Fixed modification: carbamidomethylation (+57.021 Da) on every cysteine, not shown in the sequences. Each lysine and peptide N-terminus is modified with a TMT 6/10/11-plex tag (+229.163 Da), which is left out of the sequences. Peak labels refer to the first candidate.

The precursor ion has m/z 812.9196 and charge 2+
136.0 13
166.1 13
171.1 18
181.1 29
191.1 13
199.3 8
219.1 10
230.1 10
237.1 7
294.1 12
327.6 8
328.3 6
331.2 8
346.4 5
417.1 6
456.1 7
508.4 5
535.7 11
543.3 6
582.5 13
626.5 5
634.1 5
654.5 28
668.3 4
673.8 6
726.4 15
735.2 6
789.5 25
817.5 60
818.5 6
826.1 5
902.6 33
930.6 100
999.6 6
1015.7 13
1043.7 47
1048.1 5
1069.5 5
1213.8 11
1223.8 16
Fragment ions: 166.1 -> y1 +F | 237.1 -> y2 +A | 582.5 -> y5 +PTF | 331.2 -> b1 +T | 654.5 -> b3 +YC | 817.5 -> b4 +Y | 930.6 -> b5 +L | 1043.7 -> b6 +L | 219.1 -> y2-H2O | 1223.8 -> b8-H2O | 626.5 -> a3 | 789.5 -> a4 | 902.6 -> a5 | 1015.7 -> a6 | 1213.8 -> a8 | 136.0 -> immonium Y | 818.5 -> b4 iso1
ID: TYCYLLPTFAF 0.99
Mods: only the fixed ones; Mass error: +2.2 ppm; Matched intensity: 67%; Bond coverage: 7 of 10; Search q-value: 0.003; Source protein: Pseudouridylate synthase 1 homolog (PUS1, Q9Y606); Taxon: Homo sapiens; Order not fixed by the main ion series: Y2-C3, P7-F9

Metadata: Biological source: Homo sapiens. The protein sample was treated with trypsin for digestion. For these measurements the instrument was Orbitrap Fusion and fragmentation was done by HCD. Fragment masses are of low resolution, good to about 0.5 m/z.